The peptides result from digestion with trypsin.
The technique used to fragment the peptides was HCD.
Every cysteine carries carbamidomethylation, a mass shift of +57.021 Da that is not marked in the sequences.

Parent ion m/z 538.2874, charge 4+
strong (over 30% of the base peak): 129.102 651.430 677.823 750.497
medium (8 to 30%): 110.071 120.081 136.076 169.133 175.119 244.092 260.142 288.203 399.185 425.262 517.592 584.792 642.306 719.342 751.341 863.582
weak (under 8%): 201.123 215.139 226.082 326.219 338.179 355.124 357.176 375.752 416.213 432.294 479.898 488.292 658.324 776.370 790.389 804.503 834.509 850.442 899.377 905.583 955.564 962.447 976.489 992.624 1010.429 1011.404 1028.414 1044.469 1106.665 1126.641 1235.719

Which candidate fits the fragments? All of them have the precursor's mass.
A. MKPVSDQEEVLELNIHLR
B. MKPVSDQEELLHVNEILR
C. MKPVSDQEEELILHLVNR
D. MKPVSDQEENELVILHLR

Pick D, MKPVSDQEENELVILHLR. Tally of matched b and y ions: 8 for A, 7 for B, 6 for C and 15 for D.

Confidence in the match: 0.99
Peaks accounted for:
651.430: y5
750.497: y6
175.119: y1
425.262: y3
110.071: immonium H
863.582: y7
399.185: int. PVSD
288.203: y2
260.142: b2
326.219: y5++
375.752: y6++
992.624: y8
357.176: int. NEL
658.324: b6
432.294: y7++
1106.665: y9
1235.719: y10
1044.469: b9